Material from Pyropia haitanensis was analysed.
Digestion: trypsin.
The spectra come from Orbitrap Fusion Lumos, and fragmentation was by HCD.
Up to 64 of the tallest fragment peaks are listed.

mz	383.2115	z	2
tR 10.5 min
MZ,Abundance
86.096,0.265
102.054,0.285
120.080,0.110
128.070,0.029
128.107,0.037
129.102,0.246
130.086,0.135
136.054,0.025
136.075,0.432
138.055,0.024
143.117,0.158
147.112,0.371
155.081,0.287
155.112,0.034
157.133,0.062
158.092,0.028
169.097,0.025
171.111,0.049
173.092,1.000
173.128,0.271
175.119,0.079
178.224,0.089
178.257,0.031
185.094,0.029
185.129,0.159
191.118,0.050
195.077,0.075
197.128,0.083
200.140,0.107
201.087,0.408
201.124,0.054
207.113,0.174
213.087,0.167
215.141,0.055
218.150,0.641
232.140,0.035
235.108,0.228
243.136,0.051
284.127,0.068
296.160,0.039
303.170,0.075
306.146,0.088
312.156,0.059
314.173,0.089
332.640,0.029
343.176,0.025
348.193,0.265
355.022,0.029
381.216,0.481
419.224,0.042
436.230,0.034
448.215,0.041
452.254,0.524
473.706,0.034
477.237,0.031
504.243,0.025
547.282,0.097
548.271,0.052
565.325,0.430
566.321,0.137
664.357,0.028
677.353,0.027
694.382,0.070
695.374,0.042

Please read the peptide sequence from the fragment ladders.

From precursor m/z 383.2115 and charge 2+, the neutral mass comes to 764.408 Da.

y ladder (C-terminus first), start = water + proton (19.018):
y1 147.112: +128.094 = K
y2 218.150: +71.038 = A
y3 381.216: +163.066 = Y
y4 452.254: +71.038 = A
y5 565.325: +113.071 = L/I
y6 694.382: +129.057 = E
From the last y ion to the whole peptide (MH+): 71.03 = A

Series: b; read from: N-terminus; start: a proton (1.007):
b2 201.087: +200.080 = possibly A + E, or C + P (order not shown)
b3 314.173: +113.086 = L/I
b5 548.271: +234.098 = possibly A + Y, or F + S, or H + P (order not shown)
What remains between the final b ion and the whole peptide (MH+, less water)? 199.13 = possibly A + K (order not shown)

This spectrum was matched to AEIAYAK, which has a computed mass of 764.407 Da. Caveat: nothing in these steps tells L from I.

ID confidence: confident
Identified fragments: 86.096 -> imm. L/I; 102.054 -> imm. E; 129.102 -> y1-18; 130.086 -> y1-17; 136.075 -> imm. Y; 147.112 -> y1; 157.133 -> internal IA-28; 173.092 -> a2; 185.129 -> internal IA; 200.140 -> y2-18; 201.087 -> b2; 201.124 -> y2-17; 207.113 -> internal AY-28; 215.141 -> internal EI-28; 218.150 -> y2; 235.108 -> internal AY; 243.136 -> internal EI; 296.160 -> b3-18; 306.146 -> internal AYA; 314.173 -> b3; 348.193 -> internal IAY; 381.216 -> y3; 452.254 -> y4; 477.237 -> internal EIAY; 548.271 -> b5; 565.325 -> y5; 677.353 -> y6-17; 694.382 -> y6